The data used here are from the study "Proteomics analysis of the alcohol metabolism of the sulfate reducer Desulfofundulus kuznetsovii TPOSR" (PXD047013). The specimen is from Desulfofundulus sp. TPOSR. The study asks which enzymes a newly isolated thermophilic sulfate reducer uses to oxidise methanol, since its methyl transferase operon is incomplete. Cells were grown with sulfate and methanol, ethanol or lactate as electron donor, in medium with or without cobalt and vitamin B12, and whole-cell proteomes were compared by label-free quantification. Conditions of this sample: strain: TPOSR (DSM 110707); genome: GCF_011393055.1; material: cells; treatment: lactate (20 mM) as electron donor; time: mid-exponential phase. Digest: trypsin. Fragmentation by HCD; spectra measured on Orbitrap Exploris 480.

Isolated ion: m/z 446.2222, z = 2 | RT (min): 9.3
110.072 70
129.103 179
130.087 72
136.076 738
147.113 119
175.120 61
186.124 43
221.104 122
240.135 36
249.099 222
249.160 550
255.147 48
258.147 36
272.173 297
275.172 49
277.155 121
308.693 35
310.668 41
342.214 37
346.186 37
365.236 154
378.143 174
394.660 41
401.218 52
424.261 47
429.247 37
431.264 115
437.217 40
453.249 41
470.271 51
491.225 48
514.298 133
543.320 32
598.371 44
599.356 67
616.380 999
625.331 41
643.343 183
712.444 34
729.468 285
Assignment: [Glu->pyro-Glu]-EHELEPR
How sure: medium, 70%
Runners-up: something unlisted, very low, 30%
Identified fragments:
175.120: y1
272.173: y2
401.218: y3
514.298: y4
643.343: y5
249.099: b2
378.143: b3
491.225: b4
255.147: y2-NH3
625.331: y5-H2O
221.104: a2
437.217: precursor-H2O^2+
110.072: imm(H)